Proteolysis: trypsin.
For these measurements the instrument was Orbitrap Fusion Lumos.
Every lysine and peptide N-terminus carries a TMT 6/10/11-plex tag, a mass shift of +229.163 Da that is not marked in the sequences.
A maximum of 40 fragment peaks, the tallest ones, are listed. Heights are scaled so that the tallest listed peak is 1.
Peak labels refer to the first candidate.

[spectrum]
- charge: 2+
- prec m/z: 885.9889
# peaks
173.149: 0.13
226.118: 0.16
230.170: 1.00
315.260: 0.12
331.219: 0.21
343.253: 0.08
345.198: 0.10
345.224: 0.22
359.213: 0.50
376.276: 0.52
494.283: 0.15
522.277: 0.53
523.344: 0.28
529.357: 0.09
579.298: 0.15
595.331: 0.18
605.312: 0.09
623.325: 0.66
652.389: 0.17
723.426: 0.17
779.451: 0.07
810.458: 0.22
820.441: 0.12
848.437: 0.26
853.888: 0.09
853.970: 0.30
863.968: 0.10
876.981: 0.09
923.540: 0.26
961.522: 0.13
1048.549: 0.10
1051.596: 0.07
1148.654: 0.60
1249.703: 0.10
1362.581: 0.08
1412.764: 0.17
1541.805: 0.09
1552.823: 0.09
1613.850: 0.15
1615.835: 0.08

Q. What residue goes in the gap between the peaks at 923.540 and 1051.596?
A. The interval measures 128.056 and matches glutamine (Q), residue mass 128.059.

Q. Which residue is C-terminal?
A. Residue: lysine (K).

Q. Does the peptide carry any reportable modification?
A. No, none to report.

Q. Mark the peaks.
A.
m/z 376.276: y1
m/z 523.344: y2
m/z 652.389: y3
m/z 723.426: y4
m/z 810.458: y5
m/z 923.540: y6
m/z 1051.596: y7
m/z 1148.654: y8
m/z 1249.703: y9
m/z 1412.764: y10
m/z 359.213: b1
m/z 522.277: b2
m/z 623.325: b3
m/z 848.437: b5
m/z 961.522: b6
m/z 1048.549: b7
m/z 605.312: b3-H2O
m/z 331.219: a1
m/z 494.283: a2
m/z 595.331: a3
m/z 820.441: a5
m/z 876.981: parent-H2O++
m/z 226.118: int. PQ
m/z 230.170: intact tag

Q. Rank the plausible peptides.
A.
#1 EYTPQLSAEFK, probability 0.99

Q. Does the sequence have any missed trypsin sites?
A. Missed cleavages: none.

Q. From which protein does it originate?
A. ubiquitinyl hydrolase 1 (USP43, A0A8I3MPN8), residues 180 to 190.

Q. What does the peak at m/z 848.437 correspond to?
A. m/z: 848.437 | Ion: b5 | Description: the first 5 residues (EYTPQ), charge 1+